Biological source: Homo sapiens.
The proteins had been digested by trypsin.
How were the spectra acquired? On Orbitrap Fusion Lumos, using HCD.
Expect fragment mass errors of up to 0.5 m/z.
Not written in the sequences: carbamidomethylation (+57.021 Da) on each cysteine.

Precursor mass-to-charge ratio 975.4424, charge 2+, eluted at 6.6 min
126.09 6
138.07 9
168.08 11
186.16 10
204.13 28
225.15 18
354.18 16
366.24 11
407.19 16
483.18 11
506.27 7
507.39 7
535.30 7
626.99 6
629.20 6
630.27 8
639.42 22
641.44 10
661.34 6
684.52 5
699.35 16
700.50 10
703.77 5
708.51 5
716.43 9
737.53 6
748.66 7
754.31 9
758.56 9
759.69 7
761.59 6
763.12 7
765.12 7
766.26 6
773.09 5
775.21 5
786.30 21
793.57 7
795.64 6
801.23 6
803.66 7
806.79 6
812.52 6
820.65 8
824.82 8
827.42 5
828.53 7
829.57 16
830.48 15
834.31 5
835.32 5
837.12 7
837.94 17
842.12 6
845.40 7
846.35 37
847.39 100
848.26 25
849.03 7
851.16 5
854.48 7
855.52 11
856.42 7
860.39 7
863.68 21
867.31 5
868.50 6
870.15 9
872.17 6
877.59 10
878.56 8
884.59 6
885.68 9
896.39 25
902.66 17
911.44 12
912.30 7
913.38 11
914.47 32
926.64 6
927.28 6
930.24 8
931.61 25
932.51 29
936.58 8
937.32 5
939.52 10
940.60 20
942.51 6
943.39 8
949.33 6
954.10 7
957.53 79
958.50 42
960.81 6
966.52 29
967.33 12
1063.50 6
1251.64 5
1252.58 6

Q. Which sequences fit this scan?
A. SHEETDSTKEEAAKMEK (almost certain, 99%)

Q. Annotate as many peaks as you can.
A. y3 at 407.19; y4 at 535.30; y9 at 1063.50; y11 at 1251.64; y15^2 at 863.68; b2 at 225.15; b3 at 354.18; b4 at 483.18; b6 at 699.35; b7 at 786.30; b15^2 at 837.94; b16^2 at 902.66; prec-H2O^2 at 966.52